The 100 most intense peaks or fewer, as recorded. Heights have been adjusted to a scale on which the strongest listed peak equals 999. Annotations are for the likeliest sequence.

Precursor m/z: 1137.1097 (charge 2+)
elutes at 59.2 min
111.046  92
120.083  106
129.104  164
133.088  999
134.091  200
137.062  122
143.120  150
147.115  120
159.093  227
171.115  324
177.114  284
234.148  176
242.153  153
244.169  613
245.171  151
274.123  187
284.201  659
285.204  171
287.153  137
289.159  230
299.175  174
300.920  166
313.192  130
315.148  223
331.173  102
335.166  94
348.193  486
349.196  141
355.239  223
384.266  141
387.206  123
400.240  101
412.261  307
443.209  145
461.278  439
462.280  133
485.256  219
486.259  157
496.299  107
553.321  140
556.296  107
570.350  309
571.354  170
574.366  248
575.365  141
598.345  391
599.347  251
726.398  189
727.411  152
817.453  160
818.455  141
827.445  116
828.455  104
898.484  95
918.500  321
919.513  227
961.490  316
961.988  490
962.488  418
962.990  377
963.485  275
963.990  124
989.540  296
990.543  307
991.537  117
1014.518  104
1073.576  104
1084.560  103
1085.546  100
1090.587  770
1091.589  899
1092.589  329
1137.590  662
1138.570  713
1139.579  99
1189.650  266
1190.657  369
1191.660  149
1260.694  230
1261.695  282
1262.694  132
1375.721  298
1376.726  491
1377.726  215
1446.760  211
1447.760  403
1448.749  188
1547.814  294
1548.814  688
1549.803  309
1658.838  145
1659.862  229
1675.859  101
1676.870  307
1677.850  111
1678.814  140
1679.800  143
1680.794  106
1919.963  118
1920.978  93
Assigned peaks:
mz,ion
147.115,y1
234.148,y2
348.193,y3
461.278,y4
574.366,y5
817.453,y7
918.500,y8
989.540,y9
1090.587,y10
1189.650,y11
1260.694,y12
1375.721,y13
1446.760,y14
1547.814,y15
1675.859,y16
171.115,b2
284.201,b3
355.239,b4
412.261,b5
598.345,b6
726.398,b7
827.445,b8
898.484,b9
1084.560,b11
129.104,y1-18
1073.576,y10-17
1658.838,y16-17
143.120,a2
384.266,a5
570.350,a6
242.153,internal LAG
315.148,internal AGW
443.209,internal AGWQ
159.093,immonium W
285.204,b3 iso1
349.196,y3 iso1
462.280,y4 iso1
571.354,a6 iso1
575.365,y5 iso1
599.347,b6 iso1
818.455,y7 iso1
828.455,b8 iso1
990.543,y9 iso1
1091.589,y10 iso1
1092.589,y10 iso2
1190.657,y11 iso1
1191.660,y11 iso2
1261.695,y12 iso1
1262.694,y12 iso2
1376.726,y13 iso1
1377.726,y13 iso2
Peptide call: AVLAGWQTADAVTATNELLNSK
Probability correct: 99%
Competing matches: n/a
Mods: none | Calculated mass: 2272.1699 Da | Share of listed intensity explained: 53% | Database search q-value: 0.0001 | Species: Leuconostoc gasicomitatum | Neutral mass: 2272.205 Da

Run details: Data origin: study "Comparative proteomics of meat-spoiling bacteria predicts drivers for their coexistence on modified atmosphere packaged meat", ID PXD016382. The sample: material: bacterial cells; medium: meat simulation medium; time: exponential growth phase. The sample was digested using trypsin. Instrument = Q Exactive HF-X; fragmentation = HCD.